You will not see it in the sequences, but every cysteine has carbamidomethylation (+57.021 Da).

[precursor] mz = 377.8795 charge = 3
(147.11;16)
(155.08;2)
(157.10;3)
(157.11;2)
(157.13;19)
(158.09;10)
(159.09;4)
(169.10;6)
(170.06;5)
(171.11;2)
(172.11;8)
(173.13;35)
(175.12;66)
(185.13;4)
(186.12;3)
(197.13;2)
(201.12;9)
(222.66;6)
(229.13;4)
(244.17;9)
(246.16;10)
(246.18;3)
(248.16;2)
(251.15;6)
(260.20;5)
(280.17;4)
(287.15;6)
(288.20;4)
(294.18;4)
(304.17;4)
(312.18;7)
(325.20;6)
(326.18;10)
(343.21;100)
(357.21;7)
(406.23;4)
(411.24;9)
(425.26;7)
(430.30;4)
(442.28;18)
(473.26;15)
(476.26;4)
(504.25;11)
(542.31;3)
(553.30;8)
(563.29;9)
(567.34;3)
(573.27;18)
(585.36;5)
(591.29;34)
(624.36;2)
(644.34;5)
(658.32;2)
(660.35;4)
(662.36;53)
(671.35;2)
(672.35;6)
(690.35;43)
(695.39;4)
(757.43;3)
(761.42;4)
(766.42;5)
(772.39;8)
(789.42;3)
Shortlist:
1. FRAESVVPAR (confidence 99%)
Modified residues: none | Monoisotopic mass: 1130.6196 Da | Precursor mass error: -2.6 ppm | Bonds covered: 7 of 9 | Protein: Diphosphomevalonate decarboxylase (MVD, P53602) | Observed mass: 1130.617 Da | Residues the ladder does not order: F1-R2, A3-E4
Fragment assignments:
m/z 343.21: y3
m/z 175.12: y1
m/z 662.36: a6
m/z 690.35: b6
m/z 591.29: b5
m/z 442.28: y4
m/z 573.27: b5-H2O
m/z 504.25: b4
m/z 246.16: y2
m/z 158.09: y1-NH3
m/z 326.18: y3-NH3
m/z 563.29: a5
m/z 172.11: y3²⁺
m/z 772.39: b7-NH3
m/z 325.20: y3-H2O
m/z 169.10: int. PA
m/z 287.15: b2-NH3
m/z 229.13: y2-NH3
m/z 761.42: a7
m/z 304.17: b2
m/z 476.26: a4
m/z 789.42: b7
m/z 197.13: int. VP
m/z 157.11: y1-H2O

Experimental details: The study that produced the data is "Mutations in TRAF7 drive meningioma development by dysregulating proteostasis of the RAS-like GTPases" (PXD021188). This one is from Homo sapiens. Conditions of this sample: material: primary meningeal cells; extract: tryptic digest, total proteome. The peptides result from digestion with trypsin. Spectrometer: Q Exactive HF.